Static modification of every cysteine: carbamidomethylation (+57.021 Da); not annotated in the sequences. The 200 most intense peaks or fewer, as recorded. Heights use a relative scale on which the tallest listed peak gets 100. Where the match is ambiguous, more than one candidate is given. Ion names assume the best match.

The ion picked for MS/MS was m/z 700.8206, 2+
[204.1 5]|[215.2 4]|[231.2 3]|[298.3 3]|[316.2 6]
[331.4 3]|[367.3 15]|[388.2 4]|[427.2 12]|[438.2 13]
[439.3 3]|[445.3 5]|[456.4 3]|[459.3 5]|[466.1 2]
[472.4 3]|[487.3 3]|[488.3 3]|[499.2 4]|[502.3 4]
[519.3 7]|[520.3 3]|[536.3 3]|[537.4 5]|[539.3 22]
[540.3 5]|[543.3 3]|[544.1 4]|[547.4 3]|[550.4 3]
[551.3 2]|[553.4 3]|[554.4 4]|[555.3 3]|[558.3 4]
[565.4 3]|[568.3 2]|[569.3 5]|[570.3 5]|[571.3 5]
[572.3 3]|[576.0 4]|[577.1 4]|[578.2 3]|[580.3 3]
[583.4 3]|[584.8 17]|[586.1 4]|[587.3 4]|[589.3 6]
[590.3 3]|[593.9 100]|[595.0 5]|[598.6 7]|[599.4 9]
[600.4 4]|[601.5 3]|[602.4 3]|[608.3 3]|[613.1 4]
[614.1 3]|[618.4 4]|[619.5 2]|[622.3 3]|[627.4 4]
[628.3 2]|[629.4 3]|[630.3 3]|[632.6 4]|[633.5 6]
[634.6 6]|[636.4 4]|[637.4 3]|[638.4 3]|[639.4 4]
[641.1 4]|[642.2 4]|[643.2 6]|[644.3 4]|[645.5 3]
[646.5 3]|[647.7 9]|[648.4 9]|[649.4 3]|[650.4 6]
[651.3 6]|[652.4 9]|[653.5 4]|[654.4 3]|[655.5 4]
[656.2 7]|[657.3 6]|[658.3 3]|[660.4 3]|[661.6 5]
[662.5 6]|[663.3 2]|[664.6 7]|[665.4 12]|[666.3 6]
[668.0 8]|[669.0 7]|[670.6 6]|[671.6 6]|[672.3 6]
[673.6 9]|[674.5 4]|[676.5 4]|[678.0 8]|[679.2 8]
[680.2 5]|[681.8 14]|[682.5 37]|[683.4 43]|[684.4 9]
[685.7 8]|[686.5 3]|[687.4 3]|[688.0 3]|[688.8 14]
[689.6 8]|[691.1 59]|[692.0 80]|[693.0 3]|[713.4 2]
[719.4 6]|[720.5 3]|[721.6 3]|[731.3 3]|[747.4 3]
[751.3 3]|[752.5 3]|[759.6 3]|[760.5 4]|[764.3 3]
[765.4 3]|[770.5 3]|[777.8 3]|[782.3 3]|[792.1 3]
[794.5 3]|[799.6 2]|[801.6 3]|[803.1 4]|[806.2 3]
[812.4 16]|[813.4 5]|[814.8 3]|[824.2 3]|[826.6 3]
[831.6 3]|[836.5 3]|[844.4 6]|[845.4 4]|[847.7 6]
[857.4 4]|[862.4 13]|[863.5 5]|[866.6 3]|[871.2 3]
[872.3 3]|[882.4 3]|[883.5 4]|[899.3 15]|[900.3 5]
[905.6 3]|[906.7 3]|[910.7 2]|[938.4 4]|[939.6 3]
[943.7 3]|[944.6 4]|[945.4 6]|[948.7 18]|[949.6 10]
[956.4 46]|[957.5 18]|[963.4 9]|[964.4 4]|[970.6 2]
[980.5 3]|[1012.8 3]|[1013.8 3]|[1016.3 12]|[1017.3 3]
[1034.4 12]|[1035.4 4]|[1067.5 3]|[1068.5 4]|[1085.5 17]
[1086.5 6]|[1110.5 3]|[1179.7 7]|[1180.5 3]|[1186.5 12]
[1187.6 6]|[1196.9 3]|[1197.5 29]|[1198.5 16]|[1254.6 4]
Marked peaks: 204.1: y2 +GK; 367.3: y3 +Y; 438.2: y4 +A; 539.3: y5 +T; 652.4: y6 +I; 812.4: y7 +C; 899.3: y8 +S; 956.4: y9 +G; 1085.5: y10 +E; 1186.5: y11 +T; 593.9: y11(2+); 215.2: b2 +DV; 445.3: b4 +TE; 502.3: b5 +G; 862.4: b8 +SCI; 963.4: b9 +T; 1034.4: b10 +A; 1197.5: b11 +Y; 1254.6: b12 +G; 938.4: y9-H2O; 584.8: y11-H2O(2+); 427.2: b4-H2O; 731.3: b7-H2O; 844.4: b8-H2O; 692.0: precursor-H2O(2+); 439.3: y4 13C; 540.3: y5 13C; 653.5: y6 13C; 813.4: y7 13C; 863.5: b8 13C; 900.3: y8 13C; 939.6: y9-H2O 13C; 957.5: y9 13C; 964.4: b9 13C; 1035.4: b10 13C; 1086.5: y10 13C; 1187.6: y11 13C; 1198.5: b11 13C
Candidate peptides:
- DVTEGSCITAYGK: 99%
Modified residues: only the fixed ones
Formula: C58H93N15O23S
Theoretical neutral mass: 1399.6289 Da
Share of listed intensity explained: 40%
Order not fixed by the main ion series: D1-V2

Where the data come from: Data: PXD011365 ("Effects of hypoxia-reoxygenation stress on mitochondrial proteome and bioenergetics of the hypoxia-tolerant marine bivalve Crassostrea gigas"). Sample organism: Magallana gigas. The sample: material: gill mitochondria; extract: phosphoprotein-enriched mitochondrial proteins. For digestion, trypsin was used. Fragmentation was done with CID. Fragment masses are of low resolution, good to about 0.5 m/z.